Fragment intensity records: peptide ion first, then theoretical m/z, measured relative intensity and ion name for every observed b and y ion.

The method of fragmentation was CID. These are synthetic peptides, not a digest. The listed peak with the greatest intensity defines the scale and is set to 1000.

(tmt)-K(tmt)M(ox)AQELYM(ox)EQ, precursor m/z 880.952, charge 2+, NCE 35
531.8045 = 143 b5^2,
587.4281 = 71 b1,
588.3466 = 143 b6^2,
669.8782 = 357 b7^2,
734.4635 = 71 b2,
743.3959 = 500 b8^2,
807.9172 = 1000 b9^2,
1062.6018 = 143 b5,
1175.6858 = 214 b6,
1338.7491 = 143 b7

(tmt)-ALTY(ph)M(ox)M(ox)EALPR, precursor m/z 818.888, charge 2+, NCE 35
272.1717 = 790 y2,
301.2073 = 370 b1,
366.6891 = 10 y6^2,
385.2558 = 410 y3,
414.2914 = 410 b2,
456.2929 = 970 y4,
515.3391 = 200 b3,
585.3355 = 200 y5,
612.2454 = 60 y9^2,
668.7875 = 70 y10^2,
732.3709 = 200 y6,
758.3687 = 100 b4,
879.4063 = 40 y7,
905.4041 = 80 b5,
1052.4396 = 100 b6,
1122.4359 = 110 y8,
1181.4822 = 480 b7,
1223.4836 = 330 y9,
1252.5193 = 290 b8,
1336.5677 = 340 y10,
1365.6033 = 1000 b9,
1462.6560 = 80 b10

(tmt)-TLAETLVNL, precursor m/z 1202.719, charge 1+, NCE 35
444.3019 = 60 b2,
515.3391 = 110 b3,
644.3817 = 280 b4,
745.4293 = 430 b5,
858.5134 = 810 b6,
957.5818 = 1000 b7,
1071.6248 = 550 b8

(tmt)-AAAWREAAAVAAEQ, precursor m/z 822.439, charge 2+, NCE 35
301.2073 = 20 b1,
372.2444 = 30 b2,
418.1932 = 20 y4,
443.2816 = 30 b3,
493.2745 = 10 b7^2,
517.2617 = 10 y5,
528.7930 = 30 b8^2,
564.3116 = 150 b9^2,
588.2988 = 10 y6,
613.8458 = 290 b10^2,
629.3608 = 20 b4,
649.3644 = 440 b11^2,
684.8829 = 500 b12^2,
749.4042 = 1000 b13^2,
785.4620 = 20 b5,
914.5046 = 30 b6,
985.5417 = 30 b7,
1015.5167 = 20 y10,
1056.5787 = 50 b8,
1127.6160 = 80 b9,
1201.5961 = 30 y11,
1226.6843 = 130 b10,
1272.6332 = 20 y12,
1297.7214 = 70 b11,
1343.6703 = 40 y13,
1368.7585 = 70 b12,
1497.8011 = 40 b13

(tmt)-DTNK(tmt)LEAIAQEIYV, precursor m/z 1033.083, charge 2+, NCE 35
345.1971 = 10 b1,
615.8583 = 100 b7^2,
672.4004 = 120 b8^2,
707.9189 = 90 b9^2,
771.9482 = 160 b10^2,
836.4695 = 1000 b11^2,
893.0115 = 680 b12^2,
917.5457 = 20 b4,
974.5432 = 320 b13^2,
1159.6724 = 40 b6,
1230.7095 = 40 b7,
1343.7935 = 70 b8,
1414.8306 = 50 b9,
1542.8892 = 10 b10

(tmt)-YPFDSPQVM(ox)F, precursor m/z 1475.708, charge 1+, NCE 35
637.3014 = 120 y5,
724.3334 = 30 y6,
752.3817 = 1000 b4,
839.3604 = 320 y7,
936.4664 = 20 b6,
1064.5250 = 150 b7,
1083.4816 = 390 y9,
1163.5934 = 450 b8,
1310.6288 = 230 b9

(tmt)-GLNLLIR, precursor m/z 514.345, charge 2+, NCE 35
175.1190 = 290 y1,
287.1917 = 50 b1,
288.2030 = 40 y2,
400.2757 = 80 b2,
401.2871 = 50 y3,
627.4027 = 570 b4,
628.4141 = 170 y5,
740.4868 = 1000 b5,
741.4981 = 270 y6,
853.5709 = 540 b6

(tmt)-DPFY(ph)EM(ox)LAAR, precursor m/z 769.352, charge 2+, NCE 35
246.1561 = 30 y2,
317.1932 = 60 y3,
345.1971 = 1000 b1,
430.2773 = 30 y4,
442.2499 = 10 b2,
577.3126 = 70 y5,
589.3184 = 30 b3,
597.2567 = 40 y9^2,
706.3552 = 50 y6,
832.3480 = 50 b4,
949.3849 = 20 y7,
961.3906 = 90 b5,
1096.4534 = 30 y8,
1108.4260 = 40 b6,
1193.5061 = 780 y9,
1221.5100 = 50 b7,
1292.5471 = 50 b8,
1363.5842 = 60 b9

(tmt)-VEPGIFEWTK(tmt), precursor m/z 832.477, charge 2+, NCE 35
329.2386 = 170 b1,
376.2757 = 100 y1,
458.2812 = 540 b2,
477.3234 = 100 y2,
555.3340 = 10 b3,
603.8397 = 20 y8^2,
612.3555 = 60 b4,
663.4027 = 270 y3,
725.4395 = 130 b5,
792.4453 = 110 y4,
872.5079 = 60 b6,
939.5137 = 240 y5,
1001.5505 = 220 b7,
1052.5978 = 40 y6,
1109.6193 = 60 y7,
1187.6299 = 50 b8,
1206.6720 = 1000 y8,
1288.6775 = 50 b9,
1335.7146 = 230 y9

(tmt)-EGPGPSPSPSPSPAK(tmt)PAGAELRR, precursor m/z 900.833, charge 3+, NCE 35
331.2201 = 30 y2,
359.2128 = 90 b1,
416.2343 = 60 b2,
435.2512 = 10 y8^2,
444.3041 = 50 y3,
513.2870 = 30 b3,
570.3085 = 70 b4,
613.8802 = 50 y9^2,
644.3839 = 10 y5,
667.3613 = 30 b5,
697.9251 = 50 y11^2,
701.4053 = 20 y6,
754.3933 = 140 b6,
772.4424 = 30 y7,
789.9675 = 80 y13^2,
833.4835 = 50 y14^2,
851.4460 = 160 b7,
869.4952 = 440 y8,
882.0099 = 360 y15^2,
916.5013 = 260 b15^2,
925.5259 = 30 y16^2,
938.4781 = 120 b8,
974.0523 = 190 y17^2,
1000.5463 = 60 b17^2,
1035.5309 = 30 b9,
1064.5756 = 60 b19^2,
1066.0947 = 120 y19^2,
1094.6055 = 140 y20^2,
1122.5629 = 70 b10,
1129.0969 = 320 b20^2,
1143.1318 = 270 y21^2,
1171.6426 = 420 y22^2,
1185.6389 = 50 b21^2,
1219.6156 = 30 b11,
1263.6895 = 1000 b22^2,
1306.6477 = 60 b12,
1474.7375 = 10 b14